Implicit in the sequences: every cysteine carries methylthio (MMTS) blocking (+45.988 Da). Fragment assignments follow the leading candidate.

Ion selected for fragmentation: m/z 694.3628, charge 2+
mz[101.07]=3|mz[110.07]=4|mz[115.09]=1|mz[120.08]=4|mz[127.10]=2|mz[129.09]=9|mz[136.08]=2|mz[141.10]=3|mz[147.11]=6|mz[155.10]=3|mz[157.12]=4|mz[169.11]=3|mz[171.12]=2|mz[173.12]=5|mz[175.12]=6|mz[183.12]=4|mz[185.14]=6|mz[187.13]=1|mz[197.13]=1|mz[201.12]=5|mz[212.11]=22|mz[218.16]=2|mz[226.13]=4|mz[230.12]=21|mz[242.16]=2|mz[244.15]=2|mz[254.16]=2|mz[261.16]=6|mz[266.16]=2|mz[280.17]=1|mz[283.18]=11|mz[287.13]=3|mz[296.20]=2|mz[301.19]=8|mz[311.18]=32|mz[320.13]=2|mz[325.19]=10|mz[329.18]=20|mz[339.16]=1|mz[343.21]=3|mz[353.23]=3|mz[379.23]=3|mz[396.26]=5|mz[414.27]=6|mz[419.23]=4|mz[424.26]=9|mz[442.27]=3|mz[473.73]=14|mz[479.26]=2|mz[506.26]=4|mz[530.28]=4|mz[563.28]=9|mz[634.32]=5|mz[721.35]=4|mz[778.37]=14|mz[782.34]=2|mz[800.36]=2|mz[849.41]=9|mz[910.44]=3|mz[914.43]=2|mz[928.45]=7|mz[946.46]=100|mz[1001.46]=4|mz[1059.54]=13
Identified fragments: 419.23 is y5, 506.26 is y6 +S, 563.28 is y7 +G, 634.32 is y8 +A, 721.35 is y9 +S, 778.37 is y10 +G, 849.41 is y11 +A, 946.46 is y12 +P, 473.73 is y12^2, 1059.54 is y13 +L, 530.28 is y13^2, 230.12 is b3 +GAT, 329.18 is b4 +V, 442.27 is b5 +L, 201.12 is y2-NH3, 928.45 is y12-H2O, 212.11 is b3-H2O, 424.26 is b5-H2O, 101.07 is a2, 414.27 is a5, 287.13 is internal-AGSA
Sequence: GATVLPAGSAGSGGSAK
Assignment confidence: confident, 99%
PTMs: none
Chemical formula: C57H98N18O22
Precursor error: +0.5 ppm
From protein: Oxysterol-binding protein (OSBP, A0A8V0ZKA8)
Protein positions: 277-293
Organism: Gallus gallus
Measured neutral mass: 1386.711 Da
Residues the ladder does not order: G1-T3, G13-K17

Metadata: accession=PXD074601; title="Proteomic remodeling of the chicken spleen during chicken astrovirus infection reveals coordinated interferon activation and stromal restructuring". Derived from Gallus gallus. Spleen homogenized in SDS buffer, FASP digestion with trypsin/LysC after TCEP reduction and MMTS alkylation; nanoAcquity UPLC RP-18 160 min gradient, Q Exactive, data-dependent top-12 MS/MS, label-free quantification. Sample conditions: strain: specific-pathogen-free White Leghorn; material: spleen; time: 4 days post-infection. Proteolysis was carried out with trypsin. Instrument for these spectra: Q Exactive.